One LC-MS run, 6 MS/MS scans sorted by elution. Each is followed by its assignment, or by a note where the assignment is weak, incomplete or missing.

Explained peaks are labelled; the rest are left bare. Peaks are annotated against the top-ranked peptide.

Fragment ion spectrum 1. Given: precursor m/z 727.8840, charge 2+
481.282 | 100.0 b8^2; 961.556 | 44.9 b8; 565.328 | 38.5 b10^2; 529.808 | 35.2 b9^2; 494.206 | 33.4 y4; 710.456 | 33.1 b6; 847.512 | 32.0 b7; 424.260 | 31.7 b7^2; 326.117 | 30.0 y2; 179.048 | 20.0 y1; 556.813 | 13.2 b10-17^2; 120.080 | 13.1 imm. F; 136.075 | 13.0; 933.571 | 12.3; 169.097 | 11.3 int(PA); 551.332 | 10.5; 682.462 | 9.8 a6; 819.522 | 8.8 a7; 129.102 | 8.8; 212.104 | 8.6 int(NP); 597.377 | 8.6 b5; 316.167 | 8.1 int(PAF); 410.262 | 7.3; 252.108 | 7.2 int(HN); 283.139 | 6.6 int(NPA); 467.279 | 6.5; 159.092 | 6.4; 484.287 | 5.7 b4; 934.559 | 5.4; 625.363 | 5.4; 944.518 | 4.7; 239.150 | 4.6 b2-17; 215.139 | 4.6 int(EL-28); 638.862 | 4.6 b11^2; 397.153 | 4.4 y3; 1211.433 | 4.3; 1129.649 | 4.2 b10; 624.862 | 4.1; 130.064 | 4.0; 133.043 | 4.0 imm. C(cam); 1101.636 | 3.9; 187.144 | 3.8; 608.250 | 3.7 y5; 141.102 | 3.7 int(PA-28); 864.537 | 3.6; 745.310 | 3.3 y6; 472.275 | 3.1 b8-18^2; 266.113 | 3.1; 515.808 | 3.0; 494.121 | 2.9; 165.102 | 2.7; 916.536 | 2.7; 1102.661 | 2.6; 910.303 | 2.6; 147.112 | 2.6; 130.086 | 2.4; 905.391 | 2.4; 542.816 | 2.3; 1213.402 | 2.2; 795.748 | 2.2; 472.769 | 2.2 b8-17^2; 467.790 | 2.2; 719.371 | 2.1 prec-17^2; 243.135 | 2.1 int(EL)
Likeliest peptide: VRVELLHNPAFC[+57.0215] [confident]
Cleavages seen: 8 of 11; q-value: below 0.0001; Termini: one end was not made by the enzyme; Order not fixed by the main ion series: V1-E4

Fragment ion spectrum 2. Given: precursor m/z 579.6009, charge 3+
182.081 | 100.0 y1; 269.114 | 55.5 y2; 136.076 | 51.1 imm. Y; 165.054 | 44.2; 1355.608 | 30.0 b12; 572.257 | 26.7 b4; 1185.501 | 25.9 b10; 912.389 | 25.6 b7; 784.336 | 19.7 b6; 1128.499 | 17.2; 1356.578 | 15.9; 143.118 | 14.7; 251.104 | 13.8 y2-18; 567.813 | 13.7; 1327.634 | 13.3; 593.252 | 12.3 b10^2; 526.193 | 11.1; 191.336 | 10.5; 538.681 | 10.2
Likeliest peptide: NWRDPDQTDGLGLSY [confident]
Cleavages seen: 7 of 14; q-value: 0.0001; Termini: one end was not made by the enzyme; Order not fixed by the main ion series: N1-D4, P5-D6, T8-G10, L11-G12

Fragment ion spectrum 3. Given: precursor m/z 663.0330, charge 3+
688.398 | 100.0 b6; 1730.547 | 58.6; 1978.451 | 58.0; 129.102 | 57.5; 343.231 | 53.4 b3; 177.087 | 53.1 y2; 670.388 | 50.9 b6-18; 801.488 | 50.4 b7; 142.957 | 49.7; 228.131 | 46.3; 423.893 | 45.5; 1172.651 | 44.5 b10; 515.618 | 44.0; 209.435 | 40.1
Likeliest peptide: KLTPFTIQENLNLALNSA [probable]
Cleavages seen: 5 of 17; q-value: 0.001; Termini: one end was not made by the enzyme; Order not fixed by the main ion series: K1-T3, P4-T6, Q8-N10, L11-N16, S17-A18

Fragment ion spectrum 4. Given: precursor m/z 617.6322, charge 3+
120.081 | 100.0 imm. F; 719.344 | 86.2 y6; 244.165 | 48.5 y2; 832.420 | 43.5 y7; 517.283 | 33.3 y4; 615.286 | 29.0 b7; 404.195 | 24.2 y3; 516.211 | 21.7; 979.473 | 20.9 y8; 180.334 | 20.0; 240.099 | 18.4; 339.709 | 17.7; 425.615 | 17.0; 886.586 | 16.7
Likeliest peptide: C[+57.0215]GLAGGVEQFISDIC[+57.0215]PK [probable]
Cleavages seen: 7 of 16; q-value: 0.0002; Termini: one end was not made by the enzyme; Order not fixed by the main ion series: C1-V7, E8-Q9, S12-D13, P16-K17

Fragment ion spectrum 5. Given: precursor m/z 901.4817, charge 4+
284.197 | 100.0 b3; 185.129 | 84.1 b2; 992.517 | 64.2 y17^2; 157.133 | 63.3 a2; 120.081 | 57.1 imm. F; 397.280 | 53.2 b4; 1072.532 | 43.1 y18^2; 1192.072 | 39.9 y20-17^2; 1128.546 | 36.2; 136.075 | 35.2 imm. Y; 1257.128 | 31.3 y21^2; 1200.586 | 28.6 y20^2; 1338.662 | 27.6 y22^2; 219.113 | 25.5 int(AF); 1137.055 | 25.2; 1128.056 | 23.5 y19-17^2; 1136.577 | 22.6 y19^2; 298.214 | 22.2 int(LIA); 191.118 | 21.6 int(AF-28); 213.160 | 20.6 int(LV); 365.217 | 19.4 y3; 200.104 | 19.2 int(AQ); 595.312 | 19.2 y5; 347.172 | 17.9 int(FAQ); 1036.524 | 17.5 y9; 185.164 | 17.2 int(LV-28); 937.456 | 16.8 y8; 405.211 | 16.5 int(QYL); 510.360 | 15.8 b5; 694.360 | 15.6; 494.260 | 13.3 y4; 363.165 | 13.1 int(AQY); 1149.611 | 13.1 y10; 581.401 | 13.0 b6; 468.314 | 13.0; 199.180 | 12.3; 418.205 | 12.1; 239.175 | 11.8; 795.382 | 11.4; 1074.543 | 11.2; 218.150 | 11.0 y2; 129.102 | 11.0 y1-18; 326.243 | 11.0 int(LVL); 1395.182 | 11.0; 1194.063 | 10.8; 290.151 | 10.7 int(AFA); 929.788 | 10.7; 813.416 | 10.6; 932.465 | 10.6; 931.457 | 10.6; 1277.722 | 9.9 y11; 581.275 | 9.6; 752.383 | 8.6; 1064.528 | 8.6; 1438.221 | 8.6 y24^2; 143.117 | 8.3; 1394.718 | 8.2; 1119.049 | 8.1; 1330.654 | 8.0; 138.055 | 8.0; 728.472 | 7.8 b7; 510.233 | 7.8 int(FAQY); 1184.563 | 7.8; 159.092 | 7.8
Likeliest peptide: ALVLIAFAQYLQQC[+57.0215]PFED[-18.0106]HVKLVNEVTEFAK [possible] or ALVLIAFAQYLQQC[+57.0215]PFE[-18.0106]DHVKLVNEVTEFAK [unlikely]
The doubt is over which residue is modified.

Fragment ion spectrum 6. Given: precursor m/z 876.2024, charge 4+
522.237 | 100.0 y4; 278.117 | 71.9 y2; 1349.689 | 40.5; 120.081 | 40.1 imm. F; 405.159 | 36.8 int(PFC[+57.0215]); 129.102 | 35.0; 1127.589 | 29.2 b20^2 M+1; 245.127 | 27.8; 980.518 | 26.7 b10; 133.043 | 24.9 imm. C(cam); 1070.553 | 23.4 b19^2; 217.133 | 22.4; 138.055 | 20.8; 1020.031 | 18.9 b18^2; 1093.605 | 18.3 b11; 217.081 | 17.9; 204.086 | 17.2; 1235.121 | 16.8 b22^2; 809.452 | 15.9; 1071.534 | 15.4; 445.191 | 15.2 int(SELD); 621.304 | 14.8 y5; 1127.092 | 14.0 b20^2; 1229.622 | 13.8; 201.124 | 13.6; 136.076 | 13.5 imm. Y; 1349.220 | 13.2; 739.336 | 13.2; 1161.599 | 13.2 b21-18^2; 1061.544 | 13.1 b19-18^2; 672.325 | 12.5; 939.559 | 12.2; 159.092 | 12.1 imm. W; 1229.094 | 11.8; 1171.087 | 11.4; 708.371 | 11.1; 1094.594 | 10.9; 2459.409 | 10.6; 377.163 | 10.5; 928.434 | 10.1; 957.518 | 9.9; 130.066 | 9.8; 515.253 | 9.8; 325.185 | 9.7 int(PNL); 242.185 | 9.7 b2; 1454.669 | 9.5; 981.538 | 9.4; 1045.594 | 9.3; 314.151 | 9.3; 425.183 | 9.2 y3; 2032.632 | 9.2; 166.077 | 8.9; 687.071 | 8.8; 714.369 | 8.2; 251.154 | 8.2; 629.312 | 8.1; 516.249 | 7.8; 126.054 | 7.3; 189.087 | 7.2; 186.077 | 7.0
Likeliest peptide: LKPNLGNGADLPNYRWTQTLSELDLAVPFC[+57.0215]V [probable]
Cleavages seen: 11 of 30; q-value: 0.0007; Termini: one end was not made by the enzyme; Order not fixed by the main ion series: L1-K2, P3-D10, P12-Q18, S21-E22, L23-A26, C30-V31

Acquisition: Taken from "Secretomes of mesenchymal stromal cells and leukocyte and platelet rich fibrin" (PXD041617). Organism of origin: Homo sapiens. Conditioned media (48 h supplement-free culture or L-PRF), 3 kDa ultrafiltration, BCA assay, 10 µg protein trypsin digested; 0.5 µg peptides on Ultimate 3000 nano-LC with Orbitrap Exploris 480, label-free quantitation. Conditions of this sample: material: L-PRF conditioned medium; extract: conditioned medium, 3 kDa ultrafiltration. The digesting enzyme was trypsin. Fragmentation type: HCD.